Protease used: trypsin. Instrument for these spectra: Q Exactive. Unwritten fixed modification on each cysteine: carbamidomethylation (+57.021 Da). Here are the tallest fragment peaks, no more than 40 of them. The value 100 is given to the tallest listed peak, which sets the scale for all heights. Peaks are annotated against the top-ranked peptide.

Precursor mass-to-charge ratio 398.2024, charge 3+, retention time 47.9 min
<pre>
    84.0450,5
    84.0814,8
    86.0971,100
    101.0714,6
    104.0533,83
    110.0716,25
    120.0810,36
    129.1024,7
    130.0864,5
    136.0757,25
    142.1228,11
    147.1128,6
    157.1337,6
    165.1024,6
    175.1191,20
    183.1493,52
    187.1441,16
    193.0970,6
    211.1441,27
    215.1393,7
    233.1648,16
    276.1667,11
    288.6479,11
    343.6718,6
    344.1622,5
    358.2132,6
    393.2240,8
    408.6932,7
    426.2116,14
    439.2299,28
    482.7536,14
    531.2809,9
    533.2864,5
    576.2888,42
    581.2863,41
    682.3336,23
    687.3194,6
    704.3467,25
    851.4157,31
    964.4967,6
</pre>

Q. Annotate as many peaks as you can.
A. 86.0971 (imm(L/I)), 104.0533 (imm(M)), 183.1493 (int PL-CO), 576.2888 (y4+), 120.0810 (imm(F)), 851.4157 (y6+), 439.2299 (y3+), 211.1441 (int PL), 110.0716 (imm(H)), 704.3467 (y5+), 136.0757 (imm(Y)), 175.1191 (y1+), 426.2116 (y6++), 482.7536 (y7++), 276.1667 (y2+), 288.6479 (y4++), 531.2809 (y8++), 964.4967 (y7+), 101.0714 (imm(Q)), 687.3194 (y5-NH3+), 343.6718 (y5-H2O++), 358.2132 (int PLF), 344.1622 (y5-NH3++), 84.0450 (imm(Q-NH3))

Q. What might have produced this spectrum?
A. MPLFQHYTR
Confidence: 99%

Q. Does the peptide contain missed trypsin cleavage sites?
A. None were missed.